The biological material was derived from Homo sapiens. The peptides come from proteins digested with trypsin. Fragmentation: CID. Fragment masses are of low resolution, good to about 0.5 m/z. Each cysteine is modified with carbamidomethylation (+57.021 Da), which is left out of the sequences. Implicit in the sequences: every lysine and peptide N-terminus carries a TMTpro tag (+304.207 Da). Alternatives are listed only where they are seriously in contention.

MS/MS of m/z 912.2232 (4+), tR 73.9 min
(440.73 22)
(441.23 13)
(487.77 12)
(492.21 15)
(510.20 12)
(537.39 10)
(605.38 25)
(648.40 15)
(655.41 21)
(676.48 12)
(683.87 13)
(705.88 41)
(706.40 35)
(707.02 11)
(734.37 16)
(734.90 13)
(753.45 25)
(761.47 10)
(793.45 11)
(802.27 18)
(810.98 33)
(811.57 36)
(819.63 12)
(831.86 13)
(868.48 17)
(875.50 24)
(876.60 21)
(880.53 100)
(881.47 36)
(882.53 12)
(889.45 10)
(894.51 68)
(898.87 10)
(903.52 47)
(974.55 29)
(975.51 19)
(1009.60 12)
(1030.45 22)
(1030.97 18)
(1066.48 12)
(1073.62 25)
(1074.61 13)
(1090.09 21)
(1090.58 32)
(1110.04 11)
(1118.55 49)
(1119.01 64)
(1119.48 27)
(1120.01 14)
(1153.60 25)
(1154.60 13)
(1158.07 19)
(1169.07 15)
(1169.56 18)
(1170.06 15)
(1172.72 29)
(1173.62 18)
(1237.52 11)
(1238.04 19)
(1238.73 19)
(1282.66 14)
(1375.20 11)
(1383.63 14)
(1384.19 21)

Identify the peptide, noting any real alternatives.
{"TEIIGGVVVHTPISQNGGDGQEGSEPGSHTILR": 0.99}

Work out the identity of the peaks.
440.73 = y8++ | 648.40 = b3 | 655.41 = b10++ | 705.88 = b11++ or y13++ | 734.37 = y14++ | 761.47 = b4 | 810.98 = b13++ | 875.50 = b6 | 880.53 = y8 | 881.47 = y8 13C | 974.55 = b7 | 1009.60 = y9 | 1073.62 = b8 | 1074.61 = b8 13C | 1090.58 = b19++ | 1118.55 = y22++ or b20++ | 1153.60 = y11 | 1154.60 = y11 13C | 1169.07 = y23++ | 1172.72 = b9 | 1173.62 = b9 13C | 1237.52 = y24++ | 1282.66 = y12 | 1384.19 = b25++

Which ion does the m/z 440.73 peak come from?
It is y8++ at m/z 440.73: the last 8 residues (PGSHTILR), charge 2+.

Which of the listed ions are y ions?
y8, y9, y11, y12, y14, y23 and y24.